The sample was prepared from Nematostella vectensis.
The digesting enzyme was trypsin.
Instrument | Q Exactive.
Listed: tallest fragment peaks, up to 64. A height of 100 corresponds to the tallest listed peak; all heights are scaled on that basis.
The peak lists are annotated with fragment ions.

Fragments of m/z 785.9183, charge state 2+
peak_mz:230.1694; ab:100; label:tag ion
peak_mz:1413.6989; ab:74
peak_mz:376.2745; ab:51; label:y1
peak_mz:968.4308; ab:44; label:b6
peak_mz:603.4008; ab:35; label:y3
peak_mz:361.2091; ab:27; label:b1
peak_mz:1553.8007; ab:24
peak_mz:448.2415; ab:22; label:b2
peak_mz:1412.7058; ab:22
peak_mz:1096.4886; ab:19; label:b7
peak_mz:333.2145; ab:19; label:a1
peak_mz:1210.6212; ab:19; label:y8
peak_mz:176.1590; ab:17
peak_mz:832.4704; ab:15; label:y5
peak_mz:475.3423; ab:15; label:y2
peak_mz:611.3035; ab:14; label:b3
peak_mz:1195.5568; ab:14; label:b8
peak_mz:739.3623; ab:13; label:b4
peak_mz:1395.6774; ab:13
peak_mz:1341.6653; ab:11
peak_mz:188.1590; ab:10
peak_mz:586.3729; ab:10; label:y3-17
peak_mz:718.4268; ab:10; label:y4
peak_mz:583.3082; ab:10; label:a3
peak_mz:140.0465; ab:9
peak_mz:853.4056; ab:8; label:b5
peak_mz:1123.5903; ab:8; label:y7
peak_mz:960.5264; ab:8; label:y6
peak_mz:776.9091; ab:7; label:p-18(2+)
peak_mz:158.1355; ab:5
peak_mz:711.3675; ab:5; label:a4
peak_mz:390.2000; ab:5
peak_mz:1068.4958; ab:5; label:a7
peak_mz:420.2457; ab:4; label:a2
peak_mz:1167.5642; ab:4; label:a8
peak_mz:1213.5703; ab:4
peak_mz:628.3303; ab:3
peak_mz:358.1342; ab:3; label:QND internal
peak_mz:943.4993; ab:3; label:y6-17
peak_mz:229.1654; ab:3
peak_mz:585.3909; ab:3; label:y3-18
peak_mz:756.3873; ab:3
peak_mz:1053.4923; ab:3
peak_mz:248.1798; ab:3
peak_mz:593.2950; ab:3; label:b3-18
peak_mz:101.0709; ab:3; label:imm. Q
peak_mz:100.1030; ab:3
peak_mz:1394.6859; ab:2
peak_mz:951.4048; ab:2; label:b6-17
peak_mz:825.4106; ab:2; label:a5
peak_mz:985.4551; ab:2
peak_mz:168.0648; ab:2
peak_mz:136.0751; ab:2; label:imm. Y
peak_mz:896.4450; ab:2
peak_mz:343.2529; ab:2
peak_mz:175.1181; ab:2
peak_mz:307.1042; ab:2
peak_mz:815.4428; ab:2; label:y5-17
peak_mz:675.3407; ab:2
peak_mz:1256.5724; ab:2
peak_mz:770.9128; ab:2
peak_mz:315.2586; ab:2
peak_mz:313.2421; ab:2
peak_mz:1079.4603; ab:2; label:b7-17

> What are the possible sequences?
[TMT6plex]-MSYQNDQVK[TMT6plex]
Probability correct: 99%
Runners-up: n/a